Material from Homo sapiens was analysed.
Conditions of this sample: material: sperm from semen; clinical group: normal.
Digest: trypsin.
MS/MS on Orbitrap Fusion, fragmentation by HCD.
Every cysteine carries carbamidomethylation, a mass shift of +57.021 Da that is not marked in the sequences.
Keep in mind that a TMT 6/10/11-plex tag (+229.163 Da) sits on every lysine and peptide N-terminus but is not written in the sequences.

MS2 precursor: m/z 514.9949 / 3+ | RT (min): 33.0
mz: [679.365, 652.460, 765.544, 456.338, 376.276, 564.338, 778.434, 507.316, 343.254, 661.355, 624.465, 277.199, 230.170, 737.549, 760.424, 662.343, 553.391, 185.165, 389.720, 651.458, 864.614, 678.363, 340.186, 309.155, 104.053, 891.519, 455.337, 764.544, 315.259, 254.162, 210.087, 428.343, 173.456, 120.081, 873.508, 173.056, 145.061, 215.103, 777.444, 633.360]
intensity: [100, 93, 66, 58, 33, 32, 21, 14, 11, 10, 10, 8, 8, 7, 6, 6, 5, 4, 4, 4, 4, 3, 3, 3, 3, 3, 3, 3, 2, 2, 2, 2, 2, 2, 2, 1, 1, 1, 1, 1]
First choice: LIPVLVN(+0.98)GMK
Confidence: 99%
Chemical formula: C66[13C]8H129N13[15N]2O17S
Precursor error: +0.5 ppm
Intensity explained: 92%
Backbone bonds with an ion: 9 of 9
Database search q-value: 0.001
From protein: Transportin-1 (TNPO1, Q92973)
Residues: 308-317
Neutral mass: 1541.963 Da
Order taken from the database: none
Peaks accounted for: 679.365 is y4, 652.460 is b4, 765.544 is b5, 456.338 is b2, 376.276 is y1, 564.338 is y3, 778.434 is y5, 507.316 is y2, 343.254 is b1, 661.355 is y4-H2O, 624.465 is a4, 230.170 is tag ion, 737.549 is a5, 662.343 is y4-NH3, 553.391 is b3, 389.720 is y5^2, 864.614 is b6, 340.186 is y4^2, 104.053 is Imm-M, 891.519 is y6, 315.259 is a1, 254.162 is y2^2, 428.343 is a2, 173.056 is internal N(+0.98)G, 145.061 is internal N(+0.98)G-CO, 215.103 is internal VN(+0.98)